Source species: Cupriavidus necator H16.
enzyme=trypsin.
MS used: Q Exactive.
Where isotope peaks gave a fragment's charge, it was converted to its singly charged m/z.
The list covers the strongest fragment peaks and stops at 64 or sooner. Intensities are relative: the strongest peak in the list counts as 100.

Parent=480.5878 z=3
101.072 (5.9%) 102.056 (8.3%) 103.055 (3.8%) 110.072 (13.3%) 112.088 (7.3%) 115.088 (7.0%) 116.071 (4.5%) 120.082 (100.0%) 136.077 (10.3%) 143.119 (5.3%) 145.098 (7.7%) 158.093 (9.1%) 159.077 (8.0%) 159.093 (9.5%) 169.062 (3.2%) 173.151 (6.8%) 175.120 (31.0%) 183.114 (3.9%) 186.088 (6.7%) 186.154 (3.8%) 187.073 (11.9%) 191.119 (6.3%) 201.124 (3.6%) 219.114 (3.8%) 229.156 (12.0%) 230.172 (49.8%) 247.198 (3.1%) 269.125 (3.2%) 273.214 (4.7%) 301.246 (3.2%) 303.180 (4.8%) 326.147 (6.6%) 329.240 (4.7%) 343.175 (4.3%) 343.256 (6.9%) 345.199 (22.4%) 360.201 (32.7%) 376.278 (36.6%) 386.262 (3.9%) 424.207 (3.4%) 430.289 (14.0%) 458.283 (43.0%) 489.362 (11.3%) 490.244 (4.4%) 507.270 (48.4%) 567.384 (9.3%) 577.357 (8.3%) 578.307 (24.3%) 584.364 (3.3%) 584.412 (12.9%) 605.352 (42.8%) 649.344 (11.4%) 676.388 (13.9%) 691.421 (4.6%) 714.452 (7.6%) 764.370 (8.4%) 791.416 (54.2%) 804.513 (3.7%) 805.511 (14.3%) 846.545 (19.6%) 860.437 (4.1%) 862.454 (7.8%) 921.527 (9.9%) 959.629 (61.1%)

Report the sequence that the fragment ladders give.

The precursor's neutral mass is 1438.742 Da, given m/z 480.5878 and charge 3+.

y series | from C-terminus | start H2O + H+ (19.018):
y1 175.120: +156.102 = R
y2 303.180: +128.060 = Q
y3 360.201: +57.021 = G
y4 507.270: +147.069 = F
y5 578.307: +71.037 = A
y6 649.344: +71.037 = A
y7 764.370: +115.026 = D
Spacing between the final y ion and MH+: 675.38 = a gap (residues unknown)

b ions, from the N-terminus, starting at a proton (1.007):
b1 345.199: +344.192 = D with the terminal +229.16
b2 458.283: +113.084 = L/I
b3 605.352: +147.069 = F
b4 676.388: +71.036 = A
b5 791.416: +115.028 = D
b6 862.454: +71.038 = A

(tmt)-DLFADAAFGQR matches; calculated mass 1438.741 Da. Note that the steps do not separate L from I.

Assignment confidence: firm
Interpreted peaks: 175.120 y1+, 303.180 y2+, 360.201 y3+, 507.270 y4+, 578.307 y5+, 649.344 y6+, 764.370 y7+, 345.199 b1+, 458.283 b2+, 605.352 b3+, 676.388 b4+, 791.416 b5+, 862.454 b6+, 158.093 y1-NH3+, 343.175 y3-NH3+, 490.244 y4-NH3+, 430.289 a2+, 577.357 a3+, 159.077 AD-CO internal, 186.088 GQ internal, 187.073 AD internal, 191.119 FA-CO internal, 219.114 FA internal, 101.072 Q immonium, 112.088 R-NH3 immonium, 120.082 F immonium, 230.172 whole tag